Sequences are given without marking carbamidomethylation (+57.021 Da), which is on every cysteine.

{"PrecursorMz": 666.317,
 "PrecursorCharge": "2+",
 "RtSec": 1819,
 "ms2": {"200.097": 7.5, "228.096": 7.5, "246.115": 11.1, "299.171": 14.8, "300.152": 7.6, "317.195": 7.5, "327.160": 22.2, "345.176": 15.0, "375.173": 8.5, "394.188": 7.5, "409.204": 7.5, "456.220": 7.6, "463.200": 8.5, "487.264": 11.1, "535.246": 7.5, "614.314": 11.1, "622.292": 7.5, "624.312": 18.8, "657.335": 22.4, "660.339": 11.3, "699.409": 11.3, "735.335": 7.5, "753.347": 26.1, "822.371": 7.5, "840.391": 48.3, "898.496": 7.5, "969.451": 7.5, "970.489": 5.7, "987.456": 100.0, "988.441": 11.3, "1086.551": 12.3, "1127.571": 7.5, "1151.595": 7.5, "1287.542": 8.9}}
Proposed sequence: SGTVFSENTAYR (90%)
Modifications: none | Intensity explained: 55% | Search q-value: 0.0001 | From protein: Ethanolamine-phosphate phospho-lyase (Etnppl, Q8BWU8) | Measured neutral mass: 1330.619 Da
Peak annotations:
228.096,b3-H2O
327.160,b4-H2O
345.176,b4
535.246,y9-NH3^2
624.312,y5
735.335,y6-H2O
753.347,y6
822.371,b8
840.391,y7
969.451,y8-H2O
987.456,y8

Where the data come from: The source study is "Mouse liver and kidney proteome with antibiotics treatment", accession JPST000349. Source organism: Mus musculus. Recorded for this sample: material: liver. Proteins were cut into peptides with trypsin. Spectrometer: TripleTOF 5600.